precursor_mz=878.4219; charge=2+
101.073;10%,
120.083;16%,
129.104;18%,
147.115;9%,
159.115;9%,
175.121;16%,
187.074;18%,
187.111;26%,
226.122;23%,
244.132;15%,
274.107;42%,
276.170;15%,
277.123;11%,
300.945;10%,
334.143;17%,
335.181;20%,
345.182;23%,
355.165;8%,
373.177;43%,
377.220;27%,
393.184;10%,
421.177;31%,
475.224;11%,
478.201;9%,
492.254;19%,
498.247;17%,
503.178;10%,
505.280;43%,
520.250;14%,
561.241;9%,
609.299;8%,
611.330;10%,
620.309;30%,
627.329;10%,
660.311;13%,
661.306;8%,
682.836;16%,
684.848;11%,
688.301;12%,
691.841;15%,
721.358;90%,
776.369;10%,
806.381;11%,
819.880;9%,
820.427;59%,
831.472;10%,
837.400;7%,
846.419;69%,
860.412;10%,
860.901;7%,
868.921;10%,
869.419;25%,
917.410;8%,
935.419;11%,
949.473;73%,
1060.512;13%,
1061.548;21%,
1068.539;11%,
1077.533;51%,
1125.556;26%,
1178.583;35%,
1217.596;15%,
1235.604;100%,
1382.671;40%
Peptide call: VSGEFGTQEVTDQTTR picked at isotope +1
Assignment confidence: 0.90
Next best: n/a
Calculated monoisotopic mass: 1753.8119 Da
Observed mass: 1754.829 Da (M+1 peak)
Residues the ladder does not order: V1-S2
Interpreted peaks:
ion	m/z
y11	1235.604
y6	721.358
y8	949.473
y7	820.427
y9	1077.533
b4	373.177
y4	505.280
internal SGE	274.107
y12	1382.671
y10	1178.583
internal SGEF	421.177
y5	620.309
y3	377.220
b2	187.111
p-NH3(2+)	869.419
b3-H2O	226.122
a4	345.182
a5	492.254
internal GE	187.074
internal GEF	334.143
y1	175.121
y12-H2O(2+)	682.836
imm(F)	120.083
y2	276.170
b3	244.132
y11-H2O	1217.596
y12(2+)	691.841
b5	520.250
y9-NH3	1060.512
b7-H2O	660.311
internal EF	277.123
b9	935.419
b8	806.381
p-H2O(2+)	868.921
imm(Q)	101.073
y15-NH3(2+)	819.880
a2	159.115
b4-H2O	355.165
b9-H2O	917.410
y11-H2O(2+)	609.299

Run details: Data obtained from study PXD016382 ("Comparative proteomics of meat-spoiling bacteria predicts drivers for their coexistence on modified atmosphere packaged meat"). Experimental condition: material: bacterial cells; medium: meat simulation medium; time: exponential growth phase. Protease for the digest: trypsin. The fragmentation method was HCD, and the measurements were made on Q Exactive HF-X.